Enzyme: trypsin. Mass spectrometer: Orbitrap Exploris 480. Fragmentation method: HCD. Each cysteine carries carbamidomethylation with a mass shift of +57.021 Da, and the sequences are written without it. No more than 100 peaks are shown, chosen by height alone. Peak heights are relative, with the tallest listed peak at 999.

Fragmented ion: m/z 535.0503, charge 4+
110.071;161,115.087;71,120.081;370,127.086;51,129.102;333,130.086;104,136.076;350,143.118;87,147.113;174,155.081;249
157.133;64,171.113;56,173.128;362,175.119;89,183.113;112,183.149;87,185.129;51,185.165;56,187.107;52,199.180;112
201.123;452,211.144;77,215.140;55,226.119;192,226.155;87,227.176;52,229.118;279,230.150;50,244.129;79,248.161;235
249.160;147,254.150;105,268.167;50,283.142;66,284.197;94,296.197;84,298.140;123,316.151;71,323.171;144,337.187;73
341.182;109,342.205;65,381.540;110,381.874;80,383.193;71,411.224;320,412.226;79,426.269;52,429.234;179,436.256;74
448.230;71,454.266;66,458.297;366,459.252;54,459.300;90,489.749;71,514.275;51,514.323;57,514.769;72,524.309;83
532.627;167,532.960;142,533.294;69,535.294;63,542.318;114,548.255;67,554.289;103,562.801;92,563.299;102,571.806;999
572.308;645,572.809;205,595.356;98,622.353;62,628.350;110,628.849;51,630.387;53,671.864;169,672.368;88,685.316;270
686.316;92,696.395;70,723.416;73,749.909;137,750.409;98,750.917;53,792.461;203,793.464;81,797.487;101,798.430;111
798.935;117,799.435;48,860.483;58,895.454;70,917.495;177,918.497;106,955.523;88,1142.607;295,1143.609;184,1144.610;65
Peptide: LDISLPGVSLPQGHQHPLTK, probability 0.99
Mods: none | Monoisotopic mass: 2136.1691 Da | Error: +1.4 ppm | Bond coverage: 15 of 19 | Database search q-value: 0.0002 | Neutral mass: 2136.172 Da | Order not fixed by the main ion series: L1-D2, P11-Q12, G13-H14, P17-L18
Labelled peaks: 571.806: y10 2+, 572.308: y10 2+ iso1, 201.123: a2, 458.297: y4, 129.102: y1-H2O, 411.224: b4-H2O, 1142.607: y10, 229.118: b2, 685.316: internal-PQGHQH, 155.081: internal-PG, 248.161: y2, 572.809: y10 2+ iso2, 226.119: internal-PQ, 1143.609: y10 iso1, 429.234: b4, 917.495: y8, 147.113: y1, 671.864: y12 2+, 532.627: y15 3+, 110.071: immonium H, 532.960: y15 3+ iso1, 749.909: y14 2+, 298.140: internal-DIS-H2O, 798.935: y15 2+ iso1, 542.318: b5, 798.430: y15 2+, 381.540: y10 3+, 628.350: y11 2+, 341.182: internal-PGVS, 918.497: y8 iso1, 254.150: internal-PGV, 130.086: y1-NH3, 563.299: y10-NH3 2+, 595.356: y5, 750.409: y14 2+ iso1, 562.801: y10-H2O 2+, 686.316: internal-PQGHQH iso1, 459.300: y4 iso1, 672.368: y12 2+ iso1, 183.149: internal-LP-CO, 524.309: b5-H2O, 381.874: y10 3+ iso1, 412.226: b4-H2O iso1, 244.129: internal-GVS, 211.144: internal-LP, 723.416: y6, 514.769: y9-NH3 2+, 316.151: internal-DIS, 696.395: b7, 533.294: y15 3+ iso2, 548.255: internal-PQGHQ, 454.266: internal-PGVSL, 283.142: internal-PQG, 1144.610: y10 iso2, 342.205: b3, 514.323: a5, 215.140: internal-LT, 459.252: y8 2+, 750.917: y14 2+ iso2, 187.107: internal-VS, 514.275: y9-H2O 2+, 628.849: y11 2+ iso1, 127.086: internal-PG-CO, 268.167: internal-LPG, 230.150: y2-H2O, 799.435: y15 2+ iso2